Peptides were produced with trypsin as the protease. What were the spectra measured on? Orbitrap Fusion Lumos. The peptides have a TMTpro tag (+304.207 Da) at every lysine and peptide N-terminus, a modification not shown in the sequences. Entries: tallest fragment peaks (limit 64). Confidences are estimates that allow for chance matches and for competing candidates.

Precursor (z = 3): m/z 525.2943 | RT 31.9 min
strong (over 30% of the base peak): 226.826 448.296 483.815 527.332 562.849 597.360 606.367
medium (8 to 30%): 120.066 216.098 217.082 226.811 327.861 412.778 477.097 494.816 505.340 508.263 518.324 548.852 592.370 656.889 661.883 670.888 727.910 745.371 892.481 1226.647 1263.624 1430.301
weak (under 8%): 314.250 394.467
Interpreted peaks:
120.066 y1 +T
412.778 b2²⁺ +SK
448.296 b3²⁺ +A
483.815 b4²⁺ +A
527.332 b5²⁺ +S
562.849 b6²⁺ +A
606.367 b7²⁺ +S
670.888 b8²⁺ +E
727.910 b9²⁺ +N
216.098 y2-H2O
217.082 y2-NH3
518.324 b5-H2O²⁺
597.360 b7-H2O²⁺
661.883 b8-H2O²⁺
Match: SKAASASENT (0.99)
Monoisotopic mass: 1572.8604 Da; Precursor error: +0.4 ppm; Matched intensity: 62%; Neutral mass: 1572.861 Da